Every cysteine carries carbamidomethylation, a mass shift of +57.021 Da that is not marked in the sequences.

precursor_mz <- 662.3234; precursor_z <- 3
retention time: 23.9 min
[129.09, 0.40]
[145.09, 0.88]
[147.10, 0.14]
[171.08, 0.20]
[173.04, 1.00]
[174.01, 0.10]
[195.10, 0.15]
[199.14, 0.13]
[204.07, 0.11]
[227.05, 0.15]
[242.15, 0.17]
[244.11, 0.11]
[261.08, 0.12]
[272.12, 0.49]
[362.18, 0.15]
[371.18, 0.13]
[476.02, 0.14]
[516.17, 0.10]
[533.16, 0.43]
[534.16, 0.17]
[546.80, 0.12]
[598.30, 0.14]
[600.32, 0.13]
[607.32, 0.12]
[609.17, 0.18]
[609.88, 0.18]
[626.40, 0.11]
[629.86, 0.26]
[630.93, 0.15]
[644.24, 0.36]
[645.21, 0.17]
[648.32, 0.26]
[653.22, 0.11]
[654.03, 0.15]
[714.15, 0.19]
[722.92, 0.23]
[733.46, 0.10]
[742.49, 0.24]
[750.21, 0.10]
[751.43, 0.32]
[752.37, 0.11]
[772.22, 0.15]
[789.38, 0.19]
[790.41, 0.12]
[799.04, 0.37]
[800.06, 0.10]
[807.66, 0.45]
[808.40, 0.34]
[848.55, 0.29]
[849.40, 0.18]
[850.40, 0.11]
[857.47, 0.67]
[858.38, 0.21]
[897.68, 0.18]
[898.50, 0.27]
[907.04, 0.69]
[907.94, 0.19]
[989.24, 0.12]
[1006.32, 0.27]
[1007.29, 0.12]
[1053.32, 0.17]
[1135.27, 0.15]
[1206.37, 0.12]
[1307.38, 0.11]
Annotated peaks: 129.09 = y1-18, 145.09 = a2, 147.10 = y1, 173.04 = b2, 244.11 = a3 or y2-17, 261.08 = y2, 272.12 = b3, 362.18 = y3, 371.18 = b4, 516.17 = y5-17, 533.16 = y5, 534.16 = y5 13C, 644.24 = y6-17, 645.21 = y6-17 13C, 722.92 = y13^2+, 751.43 = y14^2+, 789.38 = y7, 790.41 = y7 13C, 799.04 = y15-18^2+, 807.66 = y15^2+, 848.55 = y16-18^2+, 857.47 = y16^2+, 907.04 = y17^2+, 1006.32 = y9, 1007.29 = y9 13C, 1206.37 = y11, 1307.38 = y12
What it could be:
1. TAVVIGHTAEGCQQGNTNK (0.99)
Mods: only the fixed ones
Formula: C80H133N27O30S
Theoretical neutral mass: 1983.9432 Da
Explained intensity: 59%
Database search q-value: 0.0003
Source protein: Profilin (A0A913XEW5)
Residues: 108-126
Organism: Exaiptasia diaphana
Precursor neutral mass: 1983.948 Da
Order not fixed by the main ion series: T1-A2, A9-E10, G11-C12, G15-N16

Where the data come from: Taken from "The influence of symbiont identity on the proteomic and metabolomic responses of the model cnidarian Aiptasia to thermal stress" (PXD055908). The biological material was derived from Exaiptasia diaphana. Experimental condition: material: host tissue fraction (symbionts removed). Proteins were proteolysed with trypsin. The instrument was Orbitrap Fusion Lumos, and the fragmentation method was HCD. Low-resolution MS/MS; allow 0.5 m/z on fragment masses.